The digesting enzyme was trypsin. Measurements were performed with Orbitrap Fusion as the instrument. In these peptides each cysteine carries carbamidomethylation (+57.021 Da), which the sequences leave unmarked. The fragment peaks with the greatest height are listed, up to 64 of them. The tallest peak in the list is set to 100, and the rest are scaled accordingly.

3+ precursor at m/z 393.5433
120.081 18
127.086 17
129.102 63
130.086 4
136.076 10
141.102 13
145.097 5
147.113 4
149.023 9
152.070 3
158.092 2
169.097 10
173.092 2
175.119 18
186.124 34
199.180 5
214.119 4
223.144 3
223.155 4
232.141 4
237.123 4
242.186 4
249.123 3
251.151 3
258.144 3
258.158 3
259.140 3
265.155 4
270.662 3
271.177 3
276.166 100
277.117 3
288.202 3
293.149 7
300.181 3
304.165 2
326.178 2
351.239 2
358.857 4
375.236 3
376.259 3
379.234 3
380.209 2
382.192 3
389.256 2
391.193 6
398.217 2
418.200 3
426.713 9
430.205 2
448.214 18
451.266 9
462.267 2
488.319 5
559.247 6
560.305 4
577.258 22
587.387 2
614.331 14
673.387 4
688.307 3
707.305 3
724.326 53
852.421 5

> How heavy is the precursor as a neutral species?
Neutral mass = 3 × (m/z − 1.00728) = 1177.608 Da.

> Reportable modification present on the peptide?
No modifications to list.

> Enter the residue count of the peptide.
A total of 10 residues.

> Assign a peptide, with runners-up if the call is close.
#1 NVLKFEGDTR (99%)

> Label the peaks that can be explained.
120.081: imm(F)
158.092: y1-17
175.119: y1
186.124: a2
214.119: b2
242.186: internal LK
249.123: internal FE-28
258.158: y2-18
259.140: y2-17
276.166: y2
277.117: internal FE
389.256: internal LKF
391.193: y3
418.200: y7-17^2
426.713: y7^2
430.205: y4-18
448.214: y4
488.319: internal VLKF
559.247: y5-18
577.258: y5
707.305: y6-17
724.326: y6
852.421: y7

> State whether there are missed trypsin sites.
Uncut after K4; total 1.

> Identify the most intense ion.
The peak at m/z 276.166 belongs to y2, i.e. the last 2 residues (TR), charge 1+.

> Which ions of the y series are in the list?
y1, y2, y3, y4, y5, y6 and y7.